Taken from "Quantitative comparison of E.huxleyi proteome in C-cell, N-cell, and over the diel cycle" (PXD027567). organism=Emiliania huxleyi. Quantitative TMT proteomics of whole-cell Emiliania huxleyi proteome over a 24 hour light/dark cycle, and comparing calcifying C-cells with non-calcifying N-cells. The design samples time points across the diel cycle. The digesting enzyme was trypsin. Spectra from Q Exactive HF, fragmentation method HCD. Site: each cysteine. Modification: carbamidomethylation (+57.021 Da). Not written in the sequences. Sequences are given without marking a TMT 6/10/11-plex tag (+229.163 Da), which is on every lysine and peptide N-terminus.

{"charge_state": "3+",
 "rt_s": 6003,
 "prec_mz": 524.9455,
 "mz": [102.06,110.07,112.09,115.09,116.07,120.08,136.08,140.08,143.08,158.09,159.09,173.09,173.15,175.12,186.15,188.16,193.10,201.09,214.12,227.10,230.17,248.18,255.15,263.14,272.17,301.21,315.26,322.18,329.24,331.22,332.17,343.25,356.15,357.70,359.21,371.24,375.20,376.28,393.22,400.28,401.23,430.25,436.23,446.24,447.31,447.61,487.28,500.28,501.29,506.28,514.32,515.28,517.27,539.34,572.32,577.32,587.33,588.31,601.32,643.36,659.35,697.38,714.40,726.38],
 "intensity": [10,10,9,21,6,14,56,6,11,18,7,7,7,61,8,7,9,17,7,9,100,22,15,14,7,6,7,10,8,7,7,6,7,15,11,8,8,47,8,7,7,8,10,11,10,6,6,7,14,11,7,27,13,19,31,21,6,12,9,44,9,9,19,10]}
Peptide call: AEAAAAAEAAAAAER, probability 0.99
PTMs: only the fixed ones
Monoisotopic mass: 1571.8106 Da
Mass error: +2.6 ppm
Matched intensity: 40%
Peaks accounted for:
imm E 102.06
imm R-NH3 112.09
y1-NH3 158.09
y1 175.12
internal AAA 214.12
tag ion 230.17
b1 301.21
y3 375.20
b2 430.25
y4 446.24
b3 501.29
y5 517.27
b4 572.32
y6 588.31
b5 643.36
y7 659.35
b6 714.40